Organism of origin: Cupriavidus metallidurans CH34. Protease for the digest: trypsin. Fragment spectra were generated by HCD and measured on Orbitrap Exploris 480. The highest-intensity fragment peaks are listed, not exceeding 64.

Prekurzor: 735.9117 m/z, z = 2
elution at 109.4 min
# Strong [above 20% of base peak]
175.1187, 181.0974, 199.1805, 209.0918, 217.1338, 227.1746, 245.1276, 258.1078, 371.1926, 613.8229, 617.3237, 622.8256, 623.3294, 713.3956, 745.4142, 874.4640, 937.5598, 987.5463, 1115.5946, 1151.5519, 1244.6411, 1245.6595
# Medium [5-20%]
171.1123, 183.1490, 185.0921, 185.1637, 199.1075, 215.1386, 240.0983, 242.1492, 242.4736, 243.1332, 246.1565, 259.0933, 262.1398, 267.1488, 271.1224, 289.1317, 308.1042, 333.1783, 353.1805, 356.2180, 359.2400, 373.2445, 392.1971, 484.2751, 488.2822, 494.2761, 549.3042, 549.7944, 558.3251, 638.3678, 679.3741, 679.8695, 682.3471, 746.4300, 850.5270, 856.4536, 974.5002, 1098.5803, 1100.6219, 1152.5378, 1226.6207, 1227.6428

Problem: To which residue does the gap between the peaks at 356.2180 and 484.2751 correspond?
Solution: The step is 128.0571; glutamine (Q) has residue mass 128.0586 and matches it.

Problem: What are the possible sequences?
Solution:
  IIEQIEKEEIAR (confidence 99%)

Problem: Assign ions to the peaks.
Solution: 175.1187 (y(1)), 246.1565 (y(2)), 359.2400 (y(3)), 488.2822 (y(4)), 617.3237 (y(5)), 745.4142 (y(6)), 874.4640 (y(7)), 987.5463 (y(8)), 494.2761 (y(8)^2), 1115.5946 (y(9)), 1244.6411 (y(10)), 622.8256 (y(10)^2), 679.3741 (y(11)^2), 227.1746 (b(2)), 356.2180 (b(3)), 484.2751 (b(4)), 856.4536 (y(7)-18), 1098.5803 (y(9)-17), 549.3042 (y(9)-18^2), 549.7944 (y(9)-17^2), 613.8229 (y(10)-18^2), 199.1805 (a(2)), 215.1386 (internal IE-28), 240.0983 (internal EQ-18), 242.1492 (internal QI), 243.1332 (internal IE), 258.1078 (internal EQ), 259.0933 (internal EE), 353.1805 (internal IEQ-18), 371.1926 (internal IEQ), 623.3294 (y(10)^2 M+1), 679.8695 (y(11)^2 M+1)

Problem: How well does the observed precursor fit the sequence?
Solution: The theoretical value, m/z 735.9118, yields a relative error of -0.1 ppm.

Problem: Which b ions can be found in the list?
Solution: b2, b3 and b4.